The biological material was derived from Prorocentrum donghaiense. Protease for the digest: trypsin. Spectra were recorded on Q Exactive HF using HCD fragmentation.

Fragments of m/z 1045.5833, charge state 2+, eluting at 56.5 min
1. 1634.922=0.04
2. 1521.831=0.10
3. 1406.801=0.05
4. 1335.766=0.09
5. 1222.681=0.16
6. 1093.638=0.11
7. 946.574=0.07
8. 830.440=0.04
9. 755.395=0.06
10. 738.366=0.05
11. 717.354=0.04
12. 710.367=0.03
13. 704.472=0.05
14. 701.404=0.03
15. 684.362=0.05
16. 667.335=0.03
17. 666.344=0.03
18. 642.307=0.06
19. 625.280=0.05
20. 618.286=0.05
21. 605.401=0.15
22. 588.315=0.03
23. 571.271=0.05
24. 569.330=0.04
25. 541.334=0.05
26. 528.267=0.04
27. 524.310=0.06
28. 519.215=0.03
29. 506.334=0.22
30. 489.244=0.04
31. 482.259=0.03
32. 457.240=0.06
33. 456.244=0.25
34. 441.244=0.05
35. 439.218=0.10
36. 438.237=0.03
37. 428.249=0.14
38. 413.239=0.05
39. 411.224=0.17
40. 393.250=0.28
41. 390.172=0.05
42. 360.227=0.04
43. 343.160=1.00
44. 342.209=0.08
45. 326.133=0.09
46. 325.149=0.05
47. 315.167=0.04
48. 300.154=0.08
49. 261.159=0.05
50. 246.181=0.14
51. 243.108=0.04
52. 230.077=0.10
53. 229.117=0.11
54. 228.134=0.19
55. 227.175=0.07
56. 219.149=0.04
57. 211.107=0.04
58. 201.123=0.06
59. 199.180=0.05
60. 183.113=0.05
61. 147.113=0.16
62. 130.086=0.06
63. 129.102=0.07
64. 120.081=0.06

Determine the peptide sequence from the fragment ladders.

Taking the precursor at m/z 1045.5833 with its charge of 2+, we get a neutral mass of 2089.152 Da.

Take water plus a proton (19.018) as the start and read the y series from the C-terminus:
y1 147.113: +128.095 = K
y2 246.181: +99.068 = V
y3 393.250: +147.069 = F
y4 506.334: +113.084 = L/I
y5 605.401: +99.067 = V
y6 704.472: +99.071 = V
y8 946.574: +242.102 = a mass that would fit N + Q
y9 1093.638: +147.064 = F
y10 1222.681: +129.043 = E
y11 1335.766: +113.085 = L/I
y12 1406.801: +71.035 = A
y13 1521.831: +115.030 = D
y14 1634.922: +113.091 = L/I
Between the last y ion and the whole peptide (MH+): 455.24 = a gap, not read here

b ions: N-terminus first, starting mass one proton (1.007):
b2 228.134: +227.127 = a mass that would fit A + R, or L/I + N, or Q + V
b3 343.160: +115.026 = D
b4 456.244: +113.084 = L/I
b5 569.330: +113.086 = L/I
b6 684.362: +115.032 = D
b7 755.395: +71.033 = A

Putting the steps together: <227.127>DLLDALEF<242.102>VVLFVK. This is not a full sequence. Leu and Ile weigh the same, so both are written L.

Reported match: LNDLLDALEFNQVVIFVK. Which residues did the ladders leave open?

227.127 Da is LN, whose residues add up to 227.127.
242.102 Da is NQ, whose residues add up to 242.102.
Its calculated mass is 2089.146 Da, and the precursor gives 2089.152.

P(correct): 98%
Annotation:
- b3, 343.160
- y3, 393.250
- b4, 456.244
- y4, 506.334
- b2, 228.134
- y10, 1222.681
- y1, 147.113
- y5, 605.401
- a4, 428.249
- y2, 246.181
- y9, 1093.638
- int DL, 229.117
- y13, 1521.831
- b4-17, 439.218
- int ND, 230.077
- y11, 1335.766
- b3-17, 326.133
- int LDA, 300.154
- y8, 946.574
- int LL, 227.175
- y1-18, 129.102
- imm F, 120.081
- y1-17, 130.086
- int DL-28, 201.123
- b7, 755.395
- y12, 1406.801
- b7-17, 738.366
- int LLDA, 413.239
- int LL-28, 199.180
- int IF, 261.159
- int NQVV, 441.244
- a5, 541.334
- y6, 704.472
- b6, 684.362
- b3-18, 325.149
- y14, 1634.922
- int VIF, 360.227
- b5, 569.330
- a3, 315.167
- int FNQV, 489.244
- int NQ, 243.108
- b2-17, 211.107
- b4-18, 438.237
- b6-18, 666.344
- b6-17, 667.335